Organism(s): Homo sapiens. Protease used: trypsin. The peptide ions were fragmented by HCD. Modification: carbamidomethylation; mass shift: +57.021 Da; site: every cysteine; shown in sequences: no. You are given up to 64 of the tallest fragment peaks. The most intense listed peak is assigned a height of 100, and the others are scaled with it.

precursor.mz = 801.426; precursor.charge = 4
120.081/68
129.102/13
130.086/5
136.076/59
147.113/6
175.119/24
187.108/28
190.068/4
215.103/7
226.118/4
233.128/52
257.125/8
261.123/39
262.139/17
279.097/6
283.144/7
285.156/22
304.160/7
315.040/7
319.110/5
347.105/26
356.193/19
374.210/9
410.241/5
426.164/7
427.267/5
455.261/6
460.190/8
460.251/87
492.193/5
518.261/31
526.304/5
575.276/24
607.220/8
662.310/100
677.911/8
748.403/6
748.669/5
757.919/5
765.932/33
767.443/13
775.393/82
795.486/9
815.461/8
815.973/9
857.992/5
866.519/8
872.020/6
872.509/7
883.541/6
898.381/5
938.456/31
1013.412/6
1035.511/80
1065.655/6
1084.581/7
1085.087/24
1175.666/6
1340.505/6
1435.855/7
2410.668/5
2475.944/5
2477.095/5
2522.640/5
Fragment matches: y1 +R = 175.12 | y2 +E = 304.16 | y4 +GV = 460.25 | y5 +D = 575.28 | y6 +S = 662.31 | y7 +L = 775.39 | y8 +Y = 938.46 | y9 +P = 1035.51 | y9^2+ = 518.26 | b3 +VGQ = 285.16 | b4 +A = 356.19 | b5 +V = 455.26 | b6 +A = 526.30 | b8 +LR = 795.49 | b9 +A = 866.52 | b11 +KA = 1065.66 | b15^2+ = 765.93 | b16^2+ +V = 815.46 | b20^2+ = 1084.58 | a2 = 129.10 | a5 = 427.27 | int PY-CO = 233.13 | int GQA = 257.13 | int PY = 261.12 | int YD = 279.10 | int PYL = 374.21 | int FYD = 426.16 | Imm-F = 120.08 | Imm-Y = 136.08
Possible peptides:
1. VGQAVALRAKAFGFNVLFYDPYLSDGVER: 0.99
Mods: none
Theoretical neutral mass: 3201.6611 Da
Share of listed intensity explained: 75%
Bonds covered: 17 of 28
Protein: C-terminal-binding protein 1 (CTBP1, Q13363)
Position in protein: 185-213